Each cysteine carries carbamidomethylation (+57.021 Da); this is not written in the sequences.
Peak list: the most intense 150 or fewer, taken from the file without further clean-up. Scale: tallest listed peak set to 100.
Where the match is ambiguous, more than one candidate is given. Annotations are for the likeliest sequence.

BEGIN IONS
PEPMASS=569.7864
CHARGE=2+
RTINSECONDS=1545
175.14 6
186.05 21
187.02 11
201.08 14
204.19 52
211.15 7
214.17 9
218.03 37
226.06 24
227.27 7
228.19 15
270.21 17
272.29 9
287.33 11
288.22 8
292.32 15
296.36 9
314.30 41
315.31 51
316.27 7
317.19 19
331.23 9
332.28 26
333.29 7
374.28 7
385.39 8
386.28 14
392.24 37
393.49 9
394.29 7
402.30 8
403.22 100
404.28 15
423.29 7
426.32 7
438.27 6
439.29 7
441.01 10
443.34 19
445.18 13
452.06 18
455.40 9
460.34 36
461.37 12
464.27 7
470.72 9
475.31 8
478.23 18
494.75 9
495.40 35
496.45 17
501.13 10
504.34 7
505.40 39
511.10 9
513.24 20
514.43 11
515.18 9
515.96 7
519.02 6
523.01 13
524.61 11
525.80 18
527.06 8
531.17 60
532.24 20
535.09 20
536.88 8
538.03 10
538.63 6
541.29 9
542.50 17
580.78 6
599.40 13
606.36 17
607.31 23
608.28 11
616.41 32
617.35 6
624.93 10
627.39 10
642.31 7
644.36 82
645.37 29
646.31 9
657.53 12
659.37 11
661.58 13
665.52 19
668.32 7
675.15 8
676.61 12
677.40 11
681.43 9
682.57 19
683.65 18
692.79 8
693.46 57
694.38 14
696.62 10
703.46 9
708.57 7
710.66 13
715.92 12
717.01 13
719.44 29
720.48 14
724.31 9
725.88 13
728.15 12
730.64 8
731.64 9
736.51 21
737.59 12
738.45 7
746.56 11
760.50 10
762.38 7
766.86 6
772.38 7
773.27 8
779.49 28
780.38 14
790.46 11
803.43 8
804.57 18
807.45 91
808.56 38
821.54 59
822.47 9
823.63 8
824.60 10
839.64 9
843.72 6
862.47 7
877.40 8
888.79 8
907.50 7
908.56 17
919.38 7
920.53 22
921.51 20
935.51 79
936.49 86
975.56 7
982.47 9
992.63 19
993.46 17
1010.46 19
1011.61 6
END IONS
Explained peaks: 204.19 = y2, 332.28 = y3, 495.40 = y4, 736.51 = y6, 426.32 = y7(2+), 982.47 = y8, 288.22 = b2, 403.22 = b3, 531.17 = b4, 644.36 = b5, 807.45 = b6, 935.51 = b7, 314.30 = y3-18, 719.44 = y6-17, 270.21 = b2-18, 386.28 = b3-17, 513.24 = b4-18, 627.39 = b5-17, 790.46 = b6-17, 975.56 = b8-17, 907.50 = a7, 404.28 = b3 iso1, 532.24 = b4 iso1, 645.37 = b5 iso1, 720.48 = y6-17 iso1, 737.59 = y6 iso1, 808.56 = b6 iso1
Peptide matches:
  RMDQLYQGK, 0.99
Theoretical neutral mass: 1137.5601 Da
Precursor mass error: -1.6 ppm
Explained intensity: 33%
Bonds covered: 7 of 8
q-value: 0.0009

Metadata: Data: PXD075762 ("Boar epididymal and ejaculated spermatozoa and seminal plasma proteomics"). The biological source of the sample is Sus scrofa domesticus. Sample conditions: strain: Pietrain; material: epididymal spermatozoa; health: mature fertile; fraction: gel band 16; extract: SDS extraction, SDS-PAGE in-gel tryptic digest. The digesting enzyme was trypsin. Tandem mass spectra were obtained on LTQ Orbitrap Velos by means of CID fragmentation. Expect fragment mass errors of up to 0.5 m/z.